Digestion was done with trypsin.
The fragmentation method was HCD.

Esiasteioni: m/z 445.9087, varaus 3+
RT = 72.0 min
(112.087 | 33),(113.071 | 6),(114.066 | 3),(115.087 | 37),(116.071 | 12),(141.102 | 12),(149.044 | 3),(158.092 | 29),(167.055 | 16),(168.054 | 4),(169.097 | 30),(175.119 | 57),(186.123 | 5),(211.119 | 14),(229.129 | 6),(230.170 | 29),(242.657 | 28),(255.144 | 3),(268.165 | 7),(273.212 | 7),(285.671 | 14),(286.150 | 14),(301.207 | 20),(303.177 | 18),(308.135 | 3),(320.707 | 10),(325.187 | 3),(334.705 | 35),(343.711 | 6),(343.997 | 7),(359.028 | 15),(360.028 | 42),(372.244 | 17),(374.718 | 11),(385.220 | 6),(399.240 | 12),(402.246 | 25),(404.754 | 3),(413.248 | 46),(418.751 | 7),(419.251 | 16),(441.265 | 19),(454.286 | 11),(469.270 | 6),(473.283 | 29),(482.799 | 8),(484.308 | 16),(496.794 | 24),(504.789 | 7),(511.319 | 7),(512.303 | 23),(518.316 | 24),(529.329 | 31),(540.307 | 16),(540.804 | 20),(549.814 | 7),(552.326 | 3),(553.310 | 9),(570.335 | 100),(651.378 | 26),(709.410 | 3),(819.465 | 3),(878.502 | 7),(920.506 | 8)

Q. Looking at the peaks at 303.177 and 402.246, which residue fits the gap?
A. Measured gap 99.069 versus residue mass 99.068: a match to valine (V).

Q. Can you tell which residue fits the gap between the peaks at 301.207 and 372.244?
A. It works out to 71.037, which fits alanine (A) (residue mass 71.037).

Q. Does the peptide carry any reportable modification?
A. Yes. Modification(s): a TMT 6/10/11-plex tag on the N-terminus and phosphorylation on S3.

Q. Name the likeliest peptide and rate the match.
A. (+229.16)-AAS(+79.97)ARPAVGAR
Certainty: 0.99

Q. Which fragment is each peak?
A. y(6)+ at 570.335, y(1)+ at 175.119, precursor-H3PO4+++ at 413.248, b(5)-H3PO4++ at 334.705, imm. R-NH3 at 112.087, int PA at 169.097, y(5)+ at 473.283, y(1)-NH3+ at 158.092, cleaved tag at 230.170, y(4)+ at 402.246, b(9)-H3PO4++ at 496.794, b(4)-H3PO4+ at 512.303, b(1)+ at 301.207, b(3)-H3PO4+ at 441.265, y(3)+ at 303.177, b(2)+ at 372.244, y(6)++ at 285.671, y(3)-NH3+ at 286.150, y(8)++ at 399.240, int PA-CO at 141.102, y(6)-NH3+ at 553.310, int PAV at 268.165, b(7)-H3PO4++ at 418.751, a(1)+ at 273.212, y(2)-NH3+ at 229.129, y(10)-H3PO4++ at 469.270, y(4)-NH3+ at 385.220, y(7)-NH3+ at 709.410, int PAVG at 325.187

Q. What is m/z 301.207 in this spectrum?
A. m/z 301.207 is identified as b(1)+, representing the first residue (A), charge 1+.

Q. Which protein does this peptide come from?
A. Uncharacterized protein (CHLRE_15g640000v5, A0A2K3CWN0), residues 242 to 252.

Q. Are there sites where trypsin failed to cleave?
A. The peptide contains none.